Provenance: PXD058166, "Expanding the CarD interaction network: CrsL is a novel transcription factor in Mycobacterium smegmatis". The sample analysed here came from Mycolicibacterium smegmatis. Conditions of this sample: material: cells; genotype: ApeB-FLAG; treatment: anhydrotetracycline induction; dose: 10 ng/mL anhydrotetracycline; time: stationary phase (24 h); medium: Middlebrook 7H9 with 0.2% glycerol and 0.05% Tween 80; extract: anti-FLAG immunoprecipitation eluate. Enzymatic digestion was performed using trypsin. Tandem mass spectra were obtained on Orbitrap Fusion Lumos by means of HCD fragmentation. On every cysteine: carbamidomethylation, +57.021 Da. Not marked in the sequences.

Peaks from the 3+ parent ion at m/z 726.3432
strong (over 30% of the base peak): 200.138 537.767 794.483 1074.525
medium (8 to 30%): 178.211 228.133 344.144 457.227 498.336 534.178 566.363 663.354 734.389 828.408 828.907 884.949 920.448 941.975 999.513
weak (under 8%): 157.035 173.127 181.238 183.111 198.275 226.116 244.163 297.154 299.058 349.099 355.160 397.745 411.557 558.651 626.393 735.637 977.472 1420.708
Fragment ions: 663.354 (y(6)), 734.389 (y(7)), 920.448 (y(9)), 977.472 (y(10)), 1074.525 (y(11)), 537.767 (y(11)²⁺), 344.144 (b(3)), 457.227 (b(4)), 349.099 (int(MGC))
Best hit: IDDLIMGCGQPGGEAGFNIGR
Match confidence: 0.90
Alternatives: nothing close
Calculated monoisotopic mass: 2176.0041 Da; Bond coverage: 7 of 20; Taxon: Mycolicibacterium smegmatis; Specificity: one end was not made by the enzyme; Stretches of unproven order: I1-D3, I5-Q10, G13-E14, G16-R21